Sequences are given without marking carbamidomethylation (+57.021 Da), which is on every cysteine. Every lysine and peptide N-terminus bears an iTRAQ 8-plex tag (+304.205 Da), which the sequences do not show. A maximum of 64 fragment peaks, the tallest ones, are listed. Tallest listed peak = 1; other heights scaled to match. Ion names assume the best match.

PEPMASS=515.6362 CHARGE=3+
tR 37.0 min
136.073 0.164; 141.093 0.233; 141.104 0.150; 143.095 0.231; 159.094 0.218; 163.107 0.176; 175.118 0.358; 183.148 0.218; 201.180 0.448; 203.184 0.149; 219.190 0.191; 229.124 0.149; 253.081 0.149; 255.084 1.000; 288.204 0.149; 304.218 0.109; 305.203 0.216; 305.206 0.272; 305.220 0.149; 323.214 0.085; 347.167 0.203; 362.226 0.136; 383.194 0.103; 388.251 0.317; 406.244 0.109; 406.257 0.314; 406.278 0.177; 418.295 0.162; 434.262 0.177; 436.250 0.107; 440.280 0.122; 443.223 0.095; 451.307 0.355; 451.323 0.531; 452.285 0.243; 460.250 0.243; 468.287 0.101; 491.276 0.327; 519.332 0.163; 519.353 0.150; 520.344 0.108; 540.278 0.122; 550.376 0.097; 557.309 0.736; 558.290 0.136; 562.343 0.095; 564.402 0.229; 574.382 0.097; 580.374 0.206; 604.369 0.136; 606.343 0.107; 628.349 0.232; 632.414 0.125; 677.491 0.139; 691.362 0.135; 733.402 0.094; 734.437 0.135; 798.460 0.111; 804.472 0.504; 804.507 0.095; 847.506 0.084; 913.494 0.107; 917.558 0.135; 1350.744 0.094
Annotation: 175.118 is y1 +R; 347.167 is y3 +GD; 460.250 is y4 +L; 557.309 is y5 +P; 628.349 is y6 +A; 798.460 is y8 +GL; 406.257 is b1 +T; 519.353 is b2 +I; 804.472 is b5 +LDG; 917.558 is b6 +L; 443.223 is y4-NH3; 540.278 is y5-NH3; 383.194 is internal-PLGD
Candidate: TILDGLAPLGDR (prob. 99%)
Modified residues: only the fixed ones
Molecular formula: C61[13C]7H117N18[15N]O21
Calculated monoisotopic mass: 1543.8877 Da
Mass error: -0.6 ppm
Share of listed intensity explained: 25%
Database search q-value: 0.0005
Measured neutral mass: 1543.887 Da

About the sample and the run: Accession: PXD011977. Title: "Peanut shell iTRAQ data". The sample comes from Arachis hypogaea. Recorded for this sample: run type: fraction series; material: shell; extract: high-pH reversed-phase peptide fraction; itraq channels: mixed treatment conditions. Digestion was done with trypsin. The instrument was TripleTOF 5600.